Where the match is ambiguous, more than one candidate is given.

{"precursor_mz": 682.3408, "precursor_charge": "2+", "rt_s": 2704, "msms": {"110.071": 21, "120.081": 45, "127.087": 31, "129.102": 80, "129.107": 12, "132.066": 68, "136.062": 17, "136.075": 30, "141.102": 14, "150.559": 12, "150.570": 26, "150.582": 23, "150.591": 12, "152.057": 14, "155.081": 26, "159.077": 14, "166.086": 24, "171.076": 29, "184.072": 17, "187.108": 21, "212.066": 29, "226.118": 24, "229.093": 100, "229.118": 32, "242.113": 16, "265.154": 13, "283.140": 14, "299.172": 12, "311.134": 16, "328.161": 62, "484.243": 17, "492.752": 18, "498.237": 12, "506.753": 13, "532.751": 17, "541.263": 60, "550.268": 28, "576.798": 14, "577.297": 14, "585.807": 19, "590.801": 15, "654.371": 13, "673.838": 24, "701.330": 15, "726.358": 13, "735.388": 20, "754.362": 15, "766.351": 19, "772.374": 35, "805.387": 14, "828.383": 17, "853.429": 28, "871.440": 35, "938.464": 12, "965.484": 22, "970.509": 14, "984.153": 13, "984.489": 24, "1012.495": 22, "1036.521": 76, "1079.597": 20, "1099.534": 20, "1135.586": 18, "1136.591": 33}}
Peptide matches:
1) NNVAKAHGGYSVF, near certain, 99%
Calculated monoisotopic mass: 1362.6680 Da | Error: -0.7 ppm | Intensity explained: 43% | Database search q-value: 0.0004 | Residues the ladder does not order: K5-A6, G8-Y10
Annotated peaks: 229.093 (b2); 1036.521 (y10); 328.161 (b3); 541.263 (b11-H2O++); 120.081 (imm. F); 136.075 (imm. Y); 212.066 (b2-NH3); 550.268 (b11++); 166.086 (y1); 1012.495 (b10); 965.484 (y9); 187.108 (int. SV); 110.071 (imm. H); 1099.534 (b11); 735.388 (b7); 766.351 (y7); 1135.586 (y11); 311.134 (b3-NH3); 590.801 (b12-H2O++); 506.753 (b10++); 265.154 (y2); 498.237 (b10-NH3++)

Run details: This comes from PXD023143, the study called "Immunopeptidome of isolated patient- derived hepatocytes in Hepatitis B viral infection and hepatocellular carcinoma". The biological material was derived from Homo sapiens. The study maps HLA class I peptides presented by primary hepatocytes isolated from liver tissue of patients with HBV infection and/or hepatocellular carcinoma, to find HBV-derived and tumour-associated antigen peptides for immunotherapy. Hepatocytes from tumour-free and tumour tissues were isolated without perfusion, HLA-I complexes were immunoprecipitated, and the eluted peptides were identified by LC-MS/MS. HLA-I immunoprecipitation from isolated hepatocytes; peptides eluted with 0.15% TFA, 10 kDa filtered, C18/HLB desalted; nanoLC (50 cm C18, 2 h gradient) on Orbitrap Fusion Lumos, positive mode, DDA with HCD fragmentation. Sample details: extract: HLA-I bound peptides (immunoprecipitation). The workflow contained no protease digestion step. The spectra come from Orbitrap Fusion Lumos, and fragmentation was by HCD.